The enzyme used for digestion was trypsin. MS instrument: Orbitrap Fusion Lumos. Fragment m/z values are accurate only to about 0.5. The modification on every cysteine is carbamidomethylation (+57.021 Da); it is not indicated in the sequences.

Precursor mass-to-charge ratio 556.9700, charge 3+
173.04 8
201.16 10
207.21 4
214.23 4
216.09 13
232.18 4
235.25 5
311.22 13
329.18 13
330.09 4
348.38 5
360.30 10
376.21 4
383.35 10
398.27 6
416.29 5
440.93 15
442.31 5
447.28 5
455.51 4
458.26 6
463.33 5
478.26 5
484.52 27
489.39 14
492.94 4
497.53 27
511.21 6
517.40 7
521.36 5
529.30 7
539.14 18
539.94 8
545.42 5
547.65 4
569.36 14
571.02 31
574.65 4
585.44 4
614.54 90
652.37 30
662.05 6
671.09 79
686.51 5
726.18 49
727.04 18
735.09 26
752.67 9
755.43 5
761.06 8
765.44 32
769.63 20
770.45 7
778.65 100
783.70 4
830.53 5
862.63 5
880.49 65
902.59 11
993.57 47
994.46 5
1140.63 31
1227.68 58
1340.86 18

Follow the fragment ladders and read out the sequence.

The precursor sits at m/z 556.9700 with charge 3+, so the neutral mass is 1667.888 Da.

The y ladder begins at 19.018 (water plus a proton) and is read from the C-terminus:
y2 232.18: +213.16 = a mass that would fit G + R, or N + V
y3 360.30: +128.12 = K/Q
y4 489.39: +129.09 = E
y5 652.37: +162.98 = Y
y6 765.44: +113.07 = L/I
y7 880.49: +115.05 = D
y8 993.57: +113.08 = L/I
y9 1140.63: +147.06 = F
y10 1227.68: +87.05 = S
y11 1340.86: +113.18 = L/I
Whole peptide (MH+) minus the last y ion: 328.04 = an unassigned stretch

With a proton (1.007) as the starting point, the b ladder from the N-terminus reads:
b2 201.16: +200.15 = a mass that would fit A + E, or L/I + S, or T + V
b3 329.18: +128.02 = K/Q
b4 442.31: +113.13 = L/I
b5 529.30: +86.99 = S

These singly charged ions give only part of the sequence: <gap 200.15>(K/Q)LSFLDLYE(K/Q)<gap 213.16>. Any L could be I.

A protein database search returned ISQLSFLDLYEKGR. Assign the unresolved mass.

IS weighs 200.116, for the gap of 200.15.
GR weighs 213.123, for the gap of 213.16.
Total: 1667.888 Da calculated, 1667.888 Da from the precursor.

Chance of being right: 99%
Peak assignments: 201.16 b2; 214.23 y2-H2O; 232.18 y2; 311.22 b3-H2O; 329.18 b3; 360.30 y3; 383.35 y6^2+; 440.93 y7^2+; 442.31 b4; 489.39 y4; 497.53 y8^2+; 529.30 b5; 571.02 y9^2+; 614.54 y10^2+; 652.37 y5; 662.05 y11-H2O^2+; 671.09 y11^2+; 735.09 y12^2+; 765.44 y6; 769.63 y13-H2O^2+; 778.65 y13^2+; 880.49 y7; 993.57 y8; 994.46 y8 isotope; 1140.63 y9; 1227.68 y10; 1340.86 y11